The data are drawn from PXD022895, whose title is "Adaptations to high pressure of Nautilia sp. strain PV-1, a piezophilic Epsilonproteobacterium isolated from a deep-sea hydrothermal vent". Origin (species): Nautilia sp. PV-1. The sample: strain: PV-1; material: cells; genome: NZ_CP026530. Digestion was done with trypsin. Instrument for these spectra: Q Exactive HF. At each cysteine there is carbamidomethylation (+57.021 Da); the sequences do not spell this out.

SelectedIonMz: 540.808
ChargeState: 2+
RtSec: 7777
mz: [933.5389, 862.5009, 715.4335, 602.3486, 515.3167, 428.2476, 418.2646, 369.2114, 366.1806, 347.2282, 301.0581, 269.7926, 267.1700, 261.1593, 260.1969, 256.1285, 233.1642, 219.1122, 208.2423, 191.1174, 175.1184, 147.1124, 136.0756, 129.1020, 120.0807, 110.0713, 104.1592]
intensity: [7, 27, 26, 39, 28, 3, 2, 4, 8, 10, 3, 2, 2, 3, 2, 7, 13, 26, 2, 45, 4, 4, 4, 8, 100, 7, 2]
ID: FAFLSPASLK
Confidence: 99%
Elemental formula: C53H81N11O13
Matched intensity: 93%
Bonds covered: 9 of 9
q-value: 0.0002
Observed mass: 1079.601 Da
Labelled peaks:
| m/z | ion |
|---|---|
| 120.0807 | F immonium |
| 129.1020 | y1-H2O |
| 147.1124 | y1 |
| 191.1174 | a2 |
| 219.1122 | b2 |
| 233.1642 | internal-FL-CO |
| 256.1285 | internal-SPA |
| 260.1969 | y2 |
| 261.1593 | internal-FL |
| 347.2282 | y3 |
| 366.1806 | b3 |
| 369.2114 | internal-LSPA |
| 418.2646 | y4 |
| 515.3167 | y5 |
| 602.3486 | y6 |
| 715.4335 | y7 |
| 862.5009 | y8 |
| 933.5389 | y9 |